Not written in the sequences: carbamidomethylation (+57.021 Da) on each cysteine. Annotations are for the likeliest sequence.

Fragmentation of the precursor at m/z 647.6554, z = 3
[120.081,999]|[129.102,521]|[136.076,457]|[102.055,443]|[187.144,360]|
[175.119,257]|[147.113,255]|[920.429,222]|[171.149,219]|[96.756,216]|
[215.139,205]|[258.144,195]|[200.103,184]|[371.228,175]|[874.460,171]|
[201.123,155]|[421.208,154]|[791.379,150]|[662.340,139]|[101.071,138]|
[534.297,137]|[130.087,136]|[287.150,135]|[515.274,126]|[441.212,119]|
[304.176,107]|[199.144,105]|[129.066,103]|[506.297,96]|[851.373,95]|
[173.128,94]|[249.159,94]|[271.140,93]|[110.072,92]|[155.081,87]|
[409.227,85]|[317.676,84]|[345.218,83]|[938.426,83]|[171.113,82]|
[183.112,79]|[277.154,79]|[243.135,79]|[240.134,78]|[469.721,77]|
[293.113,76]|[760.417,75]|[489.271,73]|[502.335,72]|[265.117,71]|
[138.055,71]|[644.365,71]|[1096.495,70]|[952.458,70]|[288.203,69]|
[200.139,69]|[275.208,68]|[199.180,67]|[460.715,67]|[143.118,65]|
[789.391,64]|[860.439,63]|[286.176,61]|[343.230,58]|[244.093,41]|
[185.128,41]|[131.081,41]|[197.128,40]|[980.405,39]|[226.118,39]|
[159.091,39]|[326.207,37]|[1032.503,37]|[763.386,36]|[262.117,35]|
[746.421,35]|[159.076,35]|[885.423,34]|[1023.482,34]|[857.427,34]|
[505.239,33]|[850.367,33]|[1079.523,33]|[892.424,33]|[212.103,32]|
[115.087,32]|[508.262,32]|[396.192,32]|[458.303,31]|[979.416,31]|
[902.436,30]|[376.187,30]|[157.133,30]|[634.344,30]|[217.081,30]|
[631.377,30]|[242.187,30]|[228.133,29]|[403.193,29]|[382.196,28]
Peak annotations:
  147.113 y1 +K
  275.208 y2 +K
  502.335 y4 +NL
  631.377 y5 +E
  760.417 y6 +E
  874.460 y7 +N
  304.176 b2 +FR
  515.274 b4 +PN
  258.144 b4^2
  662.340 b5 +F
  791.379 b6 +E
  396.192 b6^2
  920.429 b7 +E
  460.715 b7^2
  129.102 y1-H2O
  130.087 y1-NH3
  857.427 y7-NH3
  287.150 b2-NH3
  634.344 a5
  763.386 a6
  892.424 a7
  102.055 immonium E
  120.081 immonium F
Matches: {"FRPNFEEFNEENLKK": "99%"}
Elemental formula: C88H129N23O27; Precursor mass error: +0.8 ppm; Explained intensity: 39%; Bonds covered: 11 of 14; Measured neutral mass: 1939.944 Da; Residues whose order the peaks leave open: F1-R2, P3-N4, N12-L13

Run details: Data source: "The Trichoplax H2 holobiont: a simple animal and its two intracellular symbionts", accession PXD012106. The sample was prepared from Trichoplax sp. H2. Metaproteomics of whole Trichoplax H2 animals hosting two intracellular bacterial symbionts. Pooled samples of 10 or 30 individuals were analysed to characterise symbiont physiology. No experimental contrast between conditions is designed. Recorded for this sample: material: whole animals. Proteins were digested with trypsin. The instrument was Q Exactive, and the fragmentation method was HCD.